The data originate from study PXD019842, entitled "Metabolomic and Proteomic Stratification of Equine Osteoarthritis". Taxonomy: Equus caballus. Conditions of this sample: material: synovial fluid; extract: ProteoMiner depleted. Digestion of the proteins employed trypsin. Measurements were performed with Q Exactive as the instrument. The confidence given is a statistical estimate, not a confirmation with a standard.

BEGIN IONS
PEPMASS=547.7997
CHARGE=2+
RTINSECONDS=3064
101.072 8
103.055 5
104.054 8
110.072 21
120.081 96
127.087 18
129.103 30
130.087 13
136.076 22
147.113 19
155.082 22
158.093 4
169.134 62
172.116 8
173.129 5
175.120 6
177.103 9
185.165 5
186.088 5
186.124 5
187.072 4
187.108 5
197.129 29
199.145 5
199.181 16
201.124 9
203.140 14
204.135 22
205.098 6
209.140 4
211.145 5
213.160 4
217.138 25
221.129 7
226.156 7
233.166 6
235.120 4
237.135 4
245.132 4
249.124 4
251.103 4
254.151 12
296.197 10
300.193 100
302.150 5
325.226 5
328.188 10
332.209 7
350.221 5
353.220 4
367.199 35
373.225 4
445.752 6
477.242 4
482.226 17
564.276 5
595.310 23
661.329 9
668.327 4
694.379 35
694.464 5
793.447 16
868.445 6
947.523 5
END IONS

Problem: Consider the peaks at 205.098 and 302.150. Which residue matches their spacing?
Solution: The residue matching the gap of 97.052 is proline (P), residue mass 97.053.

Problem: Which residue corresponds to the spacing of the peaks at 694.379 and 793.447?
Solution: A residue mass of 99.068, that of valine (V), matches the observed gap of 99.068.

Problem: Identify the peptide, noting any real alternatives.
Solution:
1. FGPVVIDYGK: confident

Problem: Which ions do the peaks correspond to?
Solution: imm. F = 120.081, y1-H2O = 129.103, y1-NH3 = 130.087, imm. Y = 136.076, y1 = 147.113, a2 = 177.103, y2-H2O = 186.124, y2-NH3 = 187.108, y2 = 204.135, b2 = 205.098, internal GPV = 254.151, internal PVV = 296.197, b3 = 302.150, internal VID = 328.188, internal GPVV = 353.220, y3 = 367.199, y8 2+ = 445.752, y4 = 482.226, y5 = 595.310, y6 = 694.379, y7 = 793.447, y9 = 947.523

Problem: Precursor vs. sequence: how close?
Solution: Expected m/z 547.7977; deviation +3.7 ppm.

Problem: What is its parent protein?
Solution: Cytoplasmic dynein 1 heavy chain 1 (DYNC1H1, A0A9L0TRH1), residues 1102 to 1111.

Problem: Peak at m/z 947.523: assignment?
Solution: The m/z 947.523 peak is y9, meaning the last 9 residues (GPVVIDYGK), charge 1+.

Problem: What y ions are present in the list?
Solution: y1, y2, y3, y4, y5, y6, y7, y8 and y9.